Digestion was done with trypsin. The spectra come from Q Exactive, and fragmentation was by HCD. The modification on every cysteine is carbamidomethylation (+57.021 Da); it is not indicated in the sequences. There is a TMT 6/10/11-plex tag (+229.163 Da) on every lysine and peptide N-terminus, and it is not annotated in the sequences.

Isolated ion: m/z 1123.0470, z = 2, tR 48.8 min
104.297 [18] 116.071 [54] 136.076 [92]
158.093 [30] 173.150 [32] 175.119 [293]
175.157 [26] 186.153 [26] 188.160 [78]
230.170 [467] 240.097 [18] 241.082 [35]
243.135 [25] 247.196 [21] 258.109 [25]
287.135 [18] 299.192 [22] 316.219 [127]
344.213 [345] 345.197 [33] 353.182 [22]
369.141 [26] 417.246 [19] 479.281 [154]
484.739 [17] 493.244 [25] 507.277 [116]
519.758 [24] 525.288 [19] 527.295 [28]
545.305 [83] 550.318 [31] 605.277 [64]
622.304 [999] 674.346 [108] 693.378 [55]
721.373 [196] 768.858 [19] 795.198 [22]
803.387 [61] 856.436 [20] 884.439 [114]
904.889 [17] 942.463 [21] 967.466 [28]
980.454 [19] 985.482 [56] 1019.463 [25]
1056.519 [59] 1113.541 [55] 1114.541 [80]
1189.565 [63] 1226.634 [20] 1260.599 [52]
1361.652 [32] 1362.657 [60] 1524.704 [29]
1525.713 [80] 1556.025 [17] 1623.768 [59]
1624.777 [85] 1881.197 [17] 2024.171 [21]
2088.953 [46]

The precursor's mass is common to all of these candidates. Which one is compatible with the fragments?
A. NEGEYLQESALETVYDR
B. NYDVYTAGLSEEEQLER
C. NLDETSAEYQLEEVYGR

B (NYDVYTAGLSEEEQLER). Series b and y, matched ions: 2 for A, 20 for B and 2 for C.

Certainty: 99%
Peak identities: Y immonium at 136.076, y(1)-NH3 at 158.093, y(1) at 175.119, intact tag at 230.170, internal-EQ-H2O at 240.097, internal-LE at 243.135, internal-EQ at 258.109, y(2)-NH3 at 287.135, a(1) at 316.219, b(1) at 344.213, y(3) at 417.246, a(2) at 479.281, b(2) at 507.277, y(4)-H2O at 527.295, y(4) at 545.305, b(3)-NH3 at 605.277, b(3) at 622.304, y(5) at 674.346, a(4) at 693.378, b(4) at 721.373, y(6) at 803.387, a(5) at 856.436, b(5) at 884.439, b(6)-H2O at 967.466, b(6) at 985.482, y(8) at 1019.463, b(7) at 1056.519, b(8) at 1113.541, prec-NH3++ at 1114.541, y(10) at 1189.565, b(9) at 1226.634, y(11) at 1260.599, y(12) at 1361.652, y(13) at 1524.704, y(14) at 1623.768, y(14) 13C at 1624.777